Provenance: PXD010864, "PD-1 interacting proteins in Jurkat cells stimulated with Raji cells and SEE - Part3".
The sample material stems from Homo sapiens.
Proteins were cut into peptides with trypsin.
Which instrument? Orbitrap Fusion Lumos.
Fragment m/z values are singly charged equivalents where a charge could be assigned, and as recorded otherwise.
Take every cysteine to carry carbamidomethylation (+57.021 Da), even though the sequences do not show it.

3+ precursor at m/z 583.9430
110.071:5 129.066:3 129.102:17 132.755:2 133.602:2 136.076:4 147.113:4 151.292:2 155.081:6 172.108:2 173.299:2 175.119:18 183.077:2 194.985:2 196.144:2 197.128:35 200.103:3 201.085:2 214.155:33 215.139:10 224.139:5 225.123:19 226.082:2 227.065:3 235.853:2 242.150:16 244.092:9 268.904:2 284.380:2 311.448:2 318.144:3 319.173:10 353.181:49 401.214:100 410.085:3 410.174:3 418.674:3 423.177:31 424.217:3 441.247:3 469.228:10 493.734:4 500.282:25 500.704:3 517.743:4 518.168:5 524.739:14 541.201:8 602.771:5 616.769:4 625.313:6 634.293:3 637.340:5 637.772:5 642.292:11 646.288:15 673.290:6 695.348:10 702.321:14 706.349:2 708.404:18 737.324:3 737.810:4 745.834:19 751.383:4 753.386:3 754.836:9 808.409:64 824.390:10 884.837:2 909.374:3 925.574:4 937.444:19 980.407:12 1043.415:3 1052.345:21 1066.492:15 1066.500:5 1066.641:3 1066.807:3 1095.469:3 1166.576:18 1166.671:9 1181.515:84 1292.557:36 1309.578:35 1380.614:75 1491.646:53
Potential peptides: {"QLQAQDEEGGGHVPER": 0.99}
Modified residues: none
Precursor error: -0.4 ppm
From protein: Lymphocyte-specific protein 1 (LSP1, P33241)
Protein's organism: Homo sapiens
Order not shown by the fragments: Q1-L2, P14-E15
Peak annotations:
175.119 → y_1 +R
401.214 → y_3 +PE
500.282 → y_4 +V
637.340 → y_5 +H
319.173 → y_5 2+
751.383 → y_7 +GG
808.409 → y_8 +G
937.444 → y_9 +E
469.228 → y_9 2+
1066.492 → y_10 +E
1181.515 → y_11 +D
1309.578 → y_12 +Q
1380.614 → y_13 +A
754.836 → y_14 2+ +Q
242.150 → b_2 +QL
441.247 → b_4 +QA
524.739 → y_10-H2O 2+
1292.557 → y_12-NH3
646.288 → y_12-H2O 2+
1491.646 → y_14-NH3
745.834 → y_14-H2O 2+
224.139 → b_2-H2O
225.123 → b_2-NH3
353.181 → b_3-NH3
424.217 → b_4-NH3
1095.469 → b_11-H2O
616.769 → b_12-H2O 2+
214.155 → a_2
172.108 → int QA-CO
197.128 → int VP
200.103 → int QA
244.092 → int QD
110.071 → imm. H